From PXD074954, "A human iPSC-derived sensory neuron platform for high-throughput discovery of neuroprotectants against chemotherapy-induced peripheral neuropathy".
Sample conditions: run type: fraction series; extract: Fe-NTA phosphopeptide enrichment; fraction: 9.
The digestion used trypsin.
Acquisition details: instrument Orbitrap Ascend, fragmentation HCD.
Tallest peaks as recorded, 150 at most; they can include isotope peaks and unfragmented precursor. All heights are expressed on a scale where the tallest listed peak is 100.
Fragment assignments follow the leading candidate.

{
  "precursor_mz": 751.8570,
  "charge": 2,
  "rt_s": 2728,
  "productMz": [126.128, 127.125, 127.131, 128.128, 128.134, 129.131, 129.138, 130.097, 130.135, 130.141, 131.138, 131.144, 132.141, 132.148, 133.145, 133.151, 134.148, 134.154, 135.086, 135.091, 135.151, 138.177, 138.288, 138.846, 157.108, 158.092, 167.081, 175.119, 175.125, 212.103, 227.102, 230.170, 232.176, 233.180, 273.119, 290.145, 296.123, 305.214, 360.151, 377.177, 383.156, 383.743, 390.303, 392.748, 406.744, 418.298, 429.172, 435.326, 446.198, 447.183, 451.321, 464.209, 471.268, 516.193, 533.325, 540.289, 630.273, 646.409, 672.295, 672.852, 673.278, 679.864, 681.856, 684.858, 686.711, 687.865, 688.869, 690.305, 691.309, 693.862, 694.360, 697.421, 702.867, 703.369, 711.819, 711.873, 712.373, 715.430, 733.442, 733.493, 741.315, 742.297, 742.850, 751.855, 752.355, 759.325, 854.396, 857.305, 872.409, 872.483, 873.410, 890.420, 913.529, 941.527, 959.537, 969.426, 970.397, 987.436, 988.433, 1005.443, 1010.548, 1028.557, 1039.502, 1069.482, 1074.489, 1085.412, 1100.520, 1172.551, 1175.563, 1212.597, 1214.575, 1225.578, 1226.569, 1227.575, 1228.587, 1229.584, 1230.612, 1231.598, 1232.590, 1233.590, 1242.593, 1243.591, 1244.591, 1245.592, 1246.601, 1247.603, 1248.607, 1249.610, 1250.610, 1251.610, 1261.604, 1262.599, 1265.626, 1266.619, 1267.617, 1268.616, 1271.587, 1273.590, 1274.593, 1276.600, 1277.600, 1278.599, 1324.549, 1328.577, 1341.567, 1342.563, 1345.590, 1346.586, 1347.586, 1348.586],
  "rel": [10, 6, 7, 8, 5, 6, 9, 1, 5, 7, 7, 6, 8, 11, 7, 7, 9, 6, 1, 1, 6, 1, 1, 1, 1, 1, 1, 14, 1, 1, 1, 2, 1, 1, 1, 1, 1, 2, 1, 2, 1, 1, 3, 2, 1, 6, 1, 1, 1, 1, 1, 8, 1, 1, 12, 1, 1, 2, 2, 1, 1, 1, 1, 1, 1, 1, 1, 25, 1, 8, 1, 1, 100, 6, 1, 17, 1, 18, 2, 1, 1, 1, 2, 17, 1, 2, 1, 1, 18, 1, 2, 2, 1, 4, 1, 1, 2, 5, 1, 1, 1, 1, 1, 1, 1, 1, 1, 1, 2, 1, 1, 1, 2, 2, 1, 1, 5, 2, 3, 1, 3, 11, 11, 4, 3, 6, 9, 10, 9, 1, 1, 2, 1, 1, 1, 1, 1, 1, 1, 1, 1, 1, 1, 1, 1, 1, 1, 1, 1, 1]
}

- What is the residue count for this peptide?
  10 residues in total.

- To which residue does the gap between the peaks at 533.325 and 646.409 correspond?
  Here the gap is 113.084, a match for leucine or isoleucine (L/I) with its residue mass of 113.084.

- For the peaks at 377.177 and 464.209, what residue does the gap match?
  Difference 87.032, in line with serine (S) (residue mass 87.032).

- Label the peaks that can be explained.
  175.12 is y1; 290.15 is y2; 377.18 is y3; 464.21 is y4; 690.31 is y6; 857.31 is y7; 1085.41 is y9; 418.30 is b1; 533.33 is b2; 646.41 is b3; 1039.50 is b6; 157.11 is y1-H2O; 158.09 is y1-NH3; 273.12 is y2-NH3; 360.15 is y3-NH3; 446.20 is y4-H2O; 447.18 is y4-NH3; 672.30 is y6-H2O; 673.28 is y6-NH3; 759.33 is y7-H3PO4; 872.41 is y8-H3PO4; 987.44 is y9-H3PO4; 715.43 is b4-H3PO4; 941.53 is b6-H3PO4; 1028.56 is b7-H3PO4; 1230.61 is b9-H3PO4; 390.30 is a1; 702.87 is precursor-H3PO4²⁺; 742.85 is precursor-H2O²⁺; 751.86 is precursor²⁺; 227.10 is internal PE; 516.19 is internal PESSD; 305.21 is whole tag; 126.13 is reporter ion; 127.13 is reporter ion; 127.13 is reporter ion; 128.13 is reporter ion; 128.13 is reporter ion; 129.13 is reporter ion; 129.14 is reporter ion; 130.14 is reporter ion; 130.14 is reporter ion; 131.14 is reporter ion; 131.14 is reporter ion; 132.14 is reporter ion; 132.15 is reporter ion; 133.15 is reporter ion; 133.15 is reporter ion; 134.15 is reporter ion; 134.15 is reporter ion; 135.15 is reporter ion; 691.31 is y6+i; 703.37 is precursor-H3PO4²⁺+i; 752.36 is precursor²⁺+i; 873.41 is y8-H3PO4+i; 988.43 is y9-H3PO4+i

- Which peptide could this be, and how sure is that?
  [TMTpro]-IDLS[Phospho]PESSDR (very high, 99%)

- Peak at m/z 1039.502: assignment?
  Ion b6 is the peak at m/z 1039.502: the first 6 residues (IDLSPE), charge 1+.